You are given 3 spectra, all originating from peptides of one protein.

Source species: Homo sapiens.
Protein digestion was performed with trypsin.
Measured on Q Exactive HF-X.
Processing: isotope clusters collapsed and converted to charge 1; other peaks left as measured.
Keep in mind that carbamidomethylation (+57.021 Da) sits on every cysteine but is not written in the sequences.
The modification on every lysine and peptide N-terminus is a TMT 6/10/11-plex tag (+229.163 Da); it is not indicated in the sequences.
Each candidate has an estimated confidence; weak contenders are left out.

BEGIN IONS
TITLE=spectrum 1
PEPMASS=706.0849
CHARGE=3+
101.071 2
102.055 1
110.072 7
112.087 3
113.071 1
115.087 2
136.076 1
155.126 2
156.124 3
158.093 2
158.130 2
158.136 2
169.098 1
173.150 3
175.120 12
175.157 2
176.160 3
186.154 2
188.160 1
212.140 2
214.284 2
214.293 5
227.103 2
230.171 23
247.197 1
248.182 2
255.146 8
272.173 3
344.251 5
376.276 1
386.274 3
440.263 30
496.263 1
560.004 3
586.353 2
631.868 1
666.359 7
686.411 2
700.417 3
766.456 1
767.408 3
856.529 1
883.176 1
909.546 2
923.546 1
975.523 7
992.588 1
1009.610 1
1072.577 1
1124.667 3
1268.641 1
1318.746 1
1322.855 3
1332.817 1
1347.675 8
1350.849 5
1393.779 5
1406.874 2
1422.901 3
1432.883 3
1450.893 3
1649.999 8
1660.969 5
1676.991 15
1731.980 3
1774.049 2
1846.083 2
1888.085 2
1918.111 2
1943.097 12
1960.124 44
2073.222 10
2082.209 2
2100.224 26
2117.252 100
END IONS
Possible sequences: {"RAEVLGHKTPEPAPR": "confident, 99%"}
Identified fragments:
m/z 102.055: Imm-E
m/z 110.072: Imm-H
m/z 112.087: Imm-R-NH3
m/z 158.093: y1-NH3+
m/z 175.120: y1+
m/z 230.171: cleaved tag
m/z 255.146: y2-NH3+
m/z 272.173: y2+
m/z 386.274: b1+
m/z 440.263: y4+
m/z 586.353: b3+
m/z 666.359: y6+
m/z 700.417: precursor-NH3+++
m/z 767.408: y7+
m/z 992.588: b7+
m/z 1124.667: y8+
m/z 1318.746: y10+
m/z 1332.817: b8-NH3+
m/z 1422.901: a9+
m/z 1432.883: b9-H2O+
m/z 1450.893: b9+
m/z 1676.991: b11+
m/z 1774.049: b12+

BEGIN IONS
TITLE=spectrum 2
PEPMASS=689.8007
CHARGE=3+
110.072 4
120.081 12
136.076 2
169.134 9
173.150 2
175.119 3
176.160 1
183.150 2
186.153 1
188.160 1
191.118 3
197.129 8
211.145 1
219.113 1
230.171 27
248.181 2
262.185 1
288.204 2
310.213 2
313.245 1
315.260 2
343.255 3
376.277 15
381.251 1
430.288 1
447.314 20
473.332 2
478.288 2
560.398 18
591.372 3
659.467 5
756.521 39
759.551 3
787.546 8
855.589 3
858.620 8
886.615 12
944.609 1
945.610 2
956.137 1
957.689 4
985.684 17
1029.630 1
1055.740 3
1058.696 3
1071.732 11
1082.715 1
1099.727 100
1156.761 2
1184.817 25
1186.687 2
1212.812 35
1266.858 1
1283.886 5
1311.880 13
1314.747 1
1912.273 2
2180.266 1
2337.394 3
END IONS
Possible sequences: {"LSKVVNIVPVIAK": "confident, 99%"}
Identified fragments:
m/z 169.134: int(VP-CO)
m/z 197.129: int(VP)
m/z 230.171: cleaved tag
m/z 310.213: int(IVP)
m/z 315.260: a1+
m/z 343.255: b1+
m/z 376.277: y1+
m/z 381.251: int(PVIA)
m/z 430.288: b2+
m/z 447.314: y2+
m/z 560.398: y3+
m/z 659.467: y4+
m/z 756.521: y5+
m/z 759.551: a3+
m/z 787.546: b3+
m/z 855.589: y6+
m/z 858.620: a4+
m/z 886.615: b4+
m/z 957.689: a5+
m/z 985.684: b5+
m/z 1071.732: a6+
m/z 1082.715: y8+
m/z 1099.727: b6+
m/z 1184.817: a7+
m/z 1212.812: b7+
m/z 1283.886: a8+
m/z 1311.880: b8+

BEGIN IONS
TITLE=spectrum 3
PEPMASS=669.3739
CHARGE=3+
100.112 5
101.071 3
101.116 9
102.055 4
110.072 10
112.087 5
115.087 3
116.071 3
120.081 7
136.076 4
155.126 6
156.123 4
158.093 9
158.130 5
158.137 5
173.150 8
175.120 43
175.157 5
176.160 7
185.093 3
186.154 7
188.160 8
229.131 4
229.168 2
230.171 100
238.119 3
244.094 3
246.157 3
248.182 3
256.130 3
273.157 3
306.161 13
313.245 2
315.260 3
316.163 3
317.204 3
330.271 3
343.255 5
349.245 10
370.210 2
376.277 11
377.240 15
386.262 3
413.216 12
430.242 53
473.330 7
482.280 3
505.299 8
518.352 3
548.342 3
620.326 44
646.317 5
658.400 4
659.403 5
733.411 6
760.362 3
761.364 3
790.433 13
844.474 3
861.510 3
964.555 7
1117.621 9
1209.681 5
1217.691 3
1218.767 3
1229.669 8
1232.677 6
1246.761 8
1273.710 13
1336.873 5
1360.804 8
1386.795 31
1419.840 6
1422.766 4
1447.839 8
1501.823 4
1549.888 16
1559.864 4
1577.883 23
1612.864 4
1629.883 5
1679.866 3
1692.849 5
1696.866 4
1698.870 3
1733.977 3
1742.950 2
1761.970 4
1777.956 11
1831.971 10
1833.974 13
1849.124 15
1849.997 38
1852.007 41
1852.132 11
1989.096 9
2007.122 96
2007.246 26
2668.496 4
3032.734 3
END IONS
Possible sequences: {"FQDLGVKNSEPSAR": "confident, 99%"}
Identified fragments:
m/z 101.071: Imm-Q
m/z 102.055: Imm-E
m/z 112.087: Imm-R-NH3
m/z 120.081: Imm-F
m/z 158.093: y1-NH3+
m/z 175.120: y1+
m/z 229.131: y2-NH3+
m/z 230.171: cleaved tag
m/z 238.119: int(PSA-H2O)
m/z 246.157: y2+
m/z 256.130: int(PSA)
m/z 316.163: y3-NH3+
m/z 349.245: a1+
m/z 377.240: b1+
m/z 413.216: y4-NH3+
m/z 430.242: y4+
m/z 505.299: b2+
m/z 620.326: b3+
m/z 646.317: y6+
m/z 733.411: b4+
m/z 760.362: y7+
m/z 790.433: b5+
m/z 1117.621: y8+
m/z 1218.767: a7+
m/z 1246.761: b7+
m/z 1273.710: y10+
m/z 1360.804: b8+
m/z 1386.795: y11+
m/z 1419.840: a9+
m/z 1447.839: b9+
m/z 1501.823: y12+
m/z 1559.864: b10-NH3+
m/z 1612.864: y13-NH3+
m/z 1629.883: y13+
m/z 1742.950: b12-H2O+

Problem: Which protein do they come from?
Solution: Septin-9 (SEPTIN9, Q9UHD8).

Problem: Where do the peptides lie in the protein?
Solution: FQDLGVKNSEPSAR (63-76), RAEVLGHKTPEPAPR (134-148), LSKVVNIVPVIAK (433-445).

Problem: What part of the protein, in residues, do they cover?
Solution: Sequence coverage is 7% (42 of 586 residues).